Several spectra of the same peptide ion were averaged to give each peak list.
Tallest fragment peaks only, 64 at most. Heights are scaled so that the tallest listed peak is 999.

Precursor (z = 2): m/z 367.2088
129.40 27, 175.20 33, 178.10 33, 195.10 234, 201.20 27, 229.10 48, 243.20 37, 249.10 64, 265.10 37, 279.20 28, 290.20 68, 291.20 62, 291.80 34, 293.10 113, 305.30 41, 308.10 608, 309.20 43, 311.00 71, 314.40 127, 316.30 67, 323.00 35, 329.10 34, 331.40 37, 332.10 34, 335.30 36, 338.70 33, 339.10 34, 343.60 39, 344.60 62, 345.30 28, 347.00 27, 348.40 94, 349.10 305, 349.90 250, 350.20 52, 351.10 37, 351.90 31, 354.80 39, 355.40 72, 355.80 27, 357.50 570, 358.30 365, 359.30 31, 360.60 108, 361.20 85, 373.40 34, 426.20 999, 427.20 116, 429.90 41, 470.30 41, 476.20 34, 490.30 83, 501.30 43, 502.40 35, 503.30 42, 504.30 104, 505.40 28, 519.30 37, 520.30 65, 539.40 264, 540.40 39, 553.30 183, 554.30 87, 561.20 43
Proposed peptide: GHIPGPR
Certainty: 0.98
Mods: none
Calculated monoisotopic mass: 732.4031 Da
Protein: C-22 sterol desaturase ERG5 (erg5, O13820)
Position in protein: 52-58
Identified fragments: y4 = 426.20, b3 = 308.10, y5 = 539.40, b2 = 195.10, y4+i = 427.20, b3-18 = 290.20, y5+i = 540.40, y3 = 329.10, y1 = 175.20

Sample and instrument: The sample material stems from Schizosaccharomyces pombe. The technique used to fragment the peptides was CID. Fragment tolerance: 0.5 m/z.